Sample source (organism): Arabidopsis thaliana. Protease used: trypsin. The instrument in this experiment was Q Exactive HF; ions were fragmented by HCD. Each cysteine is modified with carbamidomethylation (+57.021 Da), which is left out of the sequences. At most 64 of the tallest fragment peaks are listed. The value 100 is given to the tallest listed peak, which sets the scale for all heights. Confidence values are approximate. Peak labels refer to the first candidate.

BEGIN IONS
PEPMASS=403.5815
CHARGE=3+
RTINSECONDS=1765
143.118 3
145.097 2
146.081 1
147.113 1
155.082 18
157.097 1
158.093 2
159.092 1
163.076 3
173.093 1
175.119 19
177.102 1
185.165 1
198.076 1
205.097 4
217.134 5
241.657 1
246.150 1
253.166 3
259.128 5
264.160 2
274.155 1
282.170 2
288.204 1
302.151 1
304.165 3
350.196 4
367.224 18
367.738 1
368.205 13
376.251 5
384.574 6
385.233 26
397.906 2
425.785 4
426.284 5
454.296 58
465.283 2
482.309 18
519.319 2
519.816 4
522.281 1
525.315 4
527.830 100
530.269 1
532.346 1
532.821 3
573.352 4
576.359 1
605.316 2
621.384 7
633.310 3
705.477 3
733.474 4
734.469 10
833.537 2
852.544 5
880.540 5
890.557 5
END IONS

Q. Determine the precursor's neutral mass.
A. Take the m/z, subtract 1.00728, multiply what remains by 3, and you get 1207.723 Da.

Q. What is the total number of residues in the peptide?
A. Residues: 11.

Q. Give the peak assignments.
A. 175.119 -> y1+ +R, 288.204 -> y2+ +L, 482.309 -> y4+ +PP, 241.657 -> y4++, 376.251 -> y6++ +IR, 425.785 -> y7++ +V, 454.296 -> y8++ +G, 527.830 -> y9++ +F, 576.359 -> y10++ +P, 384.574 -> y10+++, 155.082 -> b2+ +GP, 302.151 -> b3+ +F, 158.093 -> y1-NH3+, 465.283 -> y4-NH3+, 621.384 -> y5-NH3+, 734.469 -> y6-NH3+, 367.738 -> y6-NH3++, 833.537 -> y7-NH3+, 890.557 -> y8-NH3+, 519.319 -> y9-NH3++, 274.155 -> a3+, 397.906 -> parent-NH3+++, 157.097 -> int GV, 177.102 -> int FG-CO, 205.097 -> int FG, 304.165 -> int FGV, 426.284 -> int GVIR

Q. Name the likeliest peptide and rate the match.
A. GPFGVIRPPLR, probability 0.99